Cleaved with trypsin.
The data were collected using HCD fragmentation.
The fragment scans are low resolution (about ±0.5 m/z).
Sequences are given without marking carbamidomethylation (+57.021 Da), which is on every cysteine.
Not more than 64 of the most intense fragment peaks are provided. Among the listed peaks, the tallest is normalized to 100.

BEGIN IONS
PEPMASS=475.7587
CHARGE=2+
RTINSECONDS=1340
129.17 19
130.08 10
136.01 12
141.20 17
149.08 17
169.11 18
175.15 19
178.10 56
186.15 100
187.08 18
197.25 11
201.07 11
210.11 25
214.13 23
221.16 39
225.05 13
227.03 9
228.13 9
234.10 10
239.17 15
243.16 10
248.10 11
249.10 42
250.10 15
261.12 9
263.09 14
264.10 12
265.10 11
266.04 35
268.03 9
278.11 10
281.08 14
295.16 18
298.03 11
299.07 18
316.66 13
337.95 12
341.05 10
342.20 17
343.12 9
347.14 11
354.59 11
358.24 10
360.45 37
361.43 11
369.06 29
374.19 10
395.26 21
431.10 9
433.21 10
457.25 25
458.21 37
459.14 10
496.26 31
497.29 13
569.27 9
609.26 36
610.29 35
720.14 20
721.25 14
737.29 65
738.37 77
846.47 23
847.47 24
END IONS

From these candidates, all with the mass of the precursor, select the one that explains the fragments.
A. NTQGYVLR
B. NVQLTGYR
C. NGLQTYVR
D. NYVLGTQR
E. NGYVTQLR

Option B. Matched ions (b and y): 1 for A, 10 for B, 1 for C, 2 for D and 1 for E.

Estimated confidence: 99%
Assigned peaks: Imm-Y 136.01; y1 175.15; a2 186.15; b2 214.13; y4 2+ 249.10; b3 342.20; y3 395.26; y4 496.26; y4 isotope 497.29; y5 609.26; y6 737.29